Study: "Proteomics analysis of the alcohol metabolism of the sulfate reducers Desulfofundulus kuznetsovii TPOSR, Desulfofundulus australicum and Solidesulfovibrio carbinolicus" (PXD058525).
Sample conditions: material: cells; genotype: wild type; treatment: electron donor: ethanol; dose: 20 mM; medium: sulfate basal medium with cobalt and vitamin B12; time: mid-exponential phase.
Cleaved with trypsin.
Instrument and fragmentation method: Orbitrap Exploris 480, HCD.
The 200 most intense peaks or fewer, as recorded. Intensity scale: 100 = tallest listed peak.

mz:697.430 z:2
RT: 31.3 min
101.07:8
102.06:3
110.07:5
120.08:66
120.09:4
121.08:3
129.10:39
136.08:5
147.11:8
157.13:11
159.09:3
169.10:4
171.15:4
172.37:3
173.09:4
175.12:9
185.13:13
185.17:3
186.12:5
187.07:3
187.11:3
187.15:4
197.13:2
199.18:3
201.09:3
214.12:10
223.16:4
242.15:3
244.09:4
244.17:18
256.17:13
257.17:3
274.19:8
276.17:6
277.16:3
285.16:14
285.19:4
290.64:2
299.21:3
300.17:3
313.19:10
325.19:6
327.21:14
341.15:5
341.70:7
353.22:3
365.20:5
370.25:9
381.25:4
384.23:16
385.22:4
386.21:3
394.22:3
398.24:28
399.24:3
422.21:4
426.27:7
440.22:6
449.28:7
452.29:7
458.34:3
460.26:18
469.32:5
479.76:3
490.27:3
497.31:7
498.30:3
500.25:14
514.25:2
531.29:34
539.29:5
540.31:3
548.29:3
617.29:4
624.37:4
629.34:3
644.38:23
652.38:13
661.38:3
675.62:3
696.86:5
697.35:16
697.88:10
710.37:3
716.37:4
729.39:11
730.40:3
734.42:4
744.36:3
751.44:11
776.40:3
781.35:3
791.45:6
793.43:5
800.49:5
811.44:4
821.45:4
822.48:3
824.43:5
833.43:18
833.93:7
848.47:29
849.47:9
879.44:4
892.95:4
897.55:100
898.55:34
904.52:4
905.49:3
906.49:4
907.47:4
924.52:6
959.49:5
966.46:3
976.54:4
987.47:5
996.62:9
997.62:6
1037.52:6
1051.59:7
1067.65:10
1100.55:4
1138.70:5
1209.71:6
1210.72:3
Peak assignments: [(129.10, "y1-H2O"), (147.11, "y1"), (157.13, "a2"), (185.13, "b2"), (214.12, "int AAA"), (242.15, "int AAV"), (256.17, "b3"), (299.21, "a4"), (313.19, "int AAAV"), (325.19, "int AVPG"), (327.21, "b4"), (370.25, "a5"), (398.24, "b5"), (440.22, "int PGVAD"), (449.28, "y9^2"), (458.34, "y4"), (469.32, "a6"), (497.31, "b6"), (539.29, "int PGVADV"), (800.49, "y8"), (897.55, "y9"), (898.55, "y9 isotope"), (996.62, "y10"), (997.62, "y10 isotope"), (1067.65, "y11"), (1138.70, "y12")]
Proposed sequence: AIAAAVPGVADVLVK, probability 99%
Monoisotopic mass: 1392.8341 Da
Explained intensity: 36%
Likely interfering peptide: AEGKNPLTIDSKAPAGDFQGFLAGEVR/4 at m/z 697.87, with y1 175.12, b2 201.09, y2 274.19, b4 386.21, b5 500.25, y5 531.29, y6 644.38, y7 791.45, b8 811.44, y8 848.47, b9 924.52